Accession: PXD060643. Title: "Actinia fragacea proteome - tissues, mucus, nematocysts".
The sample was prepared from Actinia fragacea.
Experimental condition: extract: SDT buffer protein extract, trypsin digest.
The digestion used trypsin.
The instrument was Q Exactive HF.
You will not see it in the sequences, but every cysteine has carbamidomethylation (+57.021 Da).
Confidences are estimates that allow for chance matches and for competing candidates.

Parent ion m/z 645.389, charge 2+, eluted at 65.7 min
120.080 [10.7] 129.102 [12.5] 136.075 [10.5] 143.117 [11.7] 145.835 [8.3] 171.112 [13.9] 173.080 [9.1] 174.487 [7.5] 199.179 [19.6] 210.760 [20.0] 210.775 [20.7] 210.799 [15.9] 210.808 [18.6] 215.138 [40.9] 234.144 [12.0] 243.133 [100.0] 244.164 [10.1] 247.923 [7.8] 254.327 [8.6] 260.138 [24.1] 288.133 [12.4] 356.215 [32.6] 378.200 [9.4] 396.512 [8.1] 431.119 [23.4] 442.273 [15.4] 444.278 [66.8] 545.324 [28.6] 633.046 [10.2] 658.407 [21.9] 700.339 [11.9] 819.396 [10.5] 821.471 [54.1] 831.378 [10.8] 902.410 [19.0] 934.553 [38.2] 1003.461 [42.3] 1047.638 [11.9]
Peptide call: LEIIYLTPLSK (prob. 0.99)
Modifications: none; Calculated mass: 1288.7642 Da; Explained intensity: 54%; Cleavage: one end was not made by the enzyme
Fragment ions:
129.10	y1-H2O
136.08	imm(Y)
215.14	a2
234.14	y2
243.13	b2
356.22	b3
378.20	int. YLT
444.28	y4
545.32	y5
658.41	y6
821.47	y7
934.55	y8
1047.64	y9